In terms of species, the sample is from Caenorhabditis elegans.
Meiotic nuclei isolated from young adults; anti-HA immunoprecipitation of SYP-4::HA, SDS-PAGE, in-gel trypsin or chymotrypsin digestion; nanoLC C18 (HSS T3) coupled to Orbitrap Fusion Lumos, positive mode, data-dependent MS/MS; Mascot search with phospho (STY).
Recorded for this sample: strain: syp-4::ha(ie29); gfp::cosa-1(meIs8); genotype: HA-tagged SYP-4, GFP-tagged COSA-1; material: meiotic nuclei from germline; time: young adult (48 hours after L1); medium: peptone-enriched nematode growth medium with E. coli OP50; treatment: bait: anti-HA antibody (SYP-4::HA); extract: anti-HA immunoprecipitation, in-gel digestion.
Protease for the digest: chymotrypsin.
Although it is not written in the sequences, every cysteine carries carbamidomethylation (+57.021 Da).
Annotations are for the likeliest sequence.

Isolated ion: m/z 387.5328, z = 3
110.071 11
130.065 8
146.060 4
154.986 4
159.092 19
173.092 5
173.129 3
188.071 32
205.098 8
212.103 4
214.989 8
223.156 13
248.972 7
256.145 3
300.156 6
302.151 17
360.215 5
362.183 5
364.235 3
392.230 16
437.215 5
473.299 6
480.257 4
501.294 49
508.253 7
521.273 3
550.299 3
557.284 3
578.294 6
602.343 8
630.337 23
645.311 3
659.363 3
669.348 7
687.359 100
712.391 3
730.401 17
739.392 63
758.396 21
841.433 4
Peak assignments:
- y1, 205.098
- y2, 302.151
- b4, 501.294
- b5, 630.337
- b6, 687.359
- b7, 758.396
- b6-H2O, 669.348
- b8-H2O, 841.433
- a2, 223.156
- a3, 360.215
- a4, 473.299
- a5, 602.343
- a6, 659.363
- a7, 730.401
- internal AT, 173.092
- internal LEG, 300.156
- internal LHL, 364.235
- internal HLEG, 437.215
- imm H, 110.071
- imm W, 159.092
Assignment: HLHLEGATPW
P(correct): 99%
Modified residues: none
Chemical formula: C54H77N15O14
Mass error: -0.7 ppm
Matched intensity: 64%
Bonds covered: 6 of 9
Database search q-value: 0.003
Stretches of unproven order: H1-L4